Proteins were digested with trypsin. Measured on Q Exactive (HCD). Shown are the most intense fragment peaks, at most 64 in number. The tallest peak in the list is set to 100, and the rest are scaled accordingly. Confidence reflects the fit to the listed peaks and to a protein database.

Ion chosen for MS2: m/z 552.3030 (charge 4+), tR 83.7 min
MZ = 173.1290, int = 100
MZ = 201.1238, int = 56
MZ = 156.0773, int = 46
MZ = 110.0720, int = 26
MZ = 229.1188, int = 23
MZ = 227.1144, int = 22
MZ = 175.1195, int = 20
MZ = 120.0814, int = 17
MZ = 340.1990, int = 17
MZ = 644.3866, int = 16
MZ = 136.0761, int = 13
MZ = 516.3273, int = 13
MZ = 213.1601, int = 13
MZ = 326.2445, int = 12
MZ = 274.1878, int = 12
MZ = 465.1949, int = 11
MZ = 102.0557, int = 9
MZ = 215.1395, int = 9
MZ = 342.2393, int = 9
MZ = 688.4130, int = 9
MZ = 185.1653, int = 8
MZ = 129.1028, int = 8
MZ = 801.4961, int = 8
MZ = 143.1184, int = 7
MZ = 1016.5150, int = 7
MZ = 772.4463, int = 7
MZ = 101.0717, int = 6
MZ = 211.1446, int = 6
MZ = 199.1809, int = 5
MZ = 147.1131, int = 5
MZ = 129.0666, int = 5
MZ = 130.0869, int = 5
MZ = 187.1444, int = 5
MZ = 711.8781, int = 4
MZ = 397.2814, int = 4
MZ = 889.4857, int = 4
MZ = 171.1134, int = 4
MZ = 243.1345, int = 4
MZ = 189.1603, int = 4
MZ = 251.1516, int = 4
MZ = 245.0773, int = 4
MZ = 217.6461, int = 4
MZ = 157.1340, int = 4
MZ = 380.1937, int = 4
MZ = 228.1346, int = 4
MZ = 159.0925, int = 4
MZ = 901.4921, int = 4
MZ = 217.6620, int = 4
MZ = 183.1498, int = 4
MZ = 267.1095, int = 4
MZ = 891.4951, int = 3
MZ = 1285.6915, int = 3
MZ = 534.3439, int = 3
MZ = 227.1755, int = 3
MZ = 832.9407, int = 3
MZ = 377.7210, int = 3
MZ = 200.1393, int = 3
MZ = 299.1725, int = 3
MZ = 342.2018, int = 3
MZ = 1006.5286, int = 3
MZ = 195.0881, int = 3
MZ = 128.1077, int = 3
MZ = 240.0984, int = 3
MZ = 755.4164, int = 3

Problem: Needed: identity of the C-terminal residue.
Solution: R (arginine).

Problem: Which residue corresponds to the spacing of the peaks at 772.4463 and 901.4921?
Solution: Peak-to-peak difference 129.0458; matches glutamate (E), residue mass 129.0426.

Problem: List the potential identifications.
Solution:
  SLVEIIEHGLVDEQQK[+114.0429]VR, very high

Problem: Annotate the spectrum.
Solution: 175.12 is y1 | 274.19 is y2 | 516.33 is y3 | 644.39 is y4 | 772.45 is y5 | 901.49 is y6 | 1016.52 is y7 | 1285.69 is y10 | 711.88 is y11 2+ | 832.94 is y13 2+ | 889.49 is y14 2+ | 201.12 is b2 | 755.42 is y5-NH3 | 173.13 is a2 | 143.12 is internal GL-CO | 171.11 is internal GL | 185.17 is internal LV-CO | 195.09 is internal HG | 199.18 is internal II-CO | 213.16 is internal LV | 215.14 is internal EI-CO | 227.18 is internal II | 229.12 is internal VE | 243.13 is internal EI | 245.08 is internal DE | 267.11 is internal EH | 342.20 is internal LVE | 380.19 is internal IEH | 101.07 is Q immonium | 102.06 is E immonium | 110.07 is H immonium

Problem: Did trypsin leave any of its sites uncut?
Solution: No, none.

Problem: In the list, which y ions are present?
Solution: y1, y2, y3, y4, y5, y6, y7, y10, y11, y13 and y14.

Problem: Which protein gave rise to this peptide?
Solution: Splicing factor 3B subunit 1 (SF3B1, O75533), residues 685 to 702.

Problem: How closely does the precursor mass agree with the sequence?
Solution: m/z calculated: 552.3011. Resulting error: +3.4 ppm.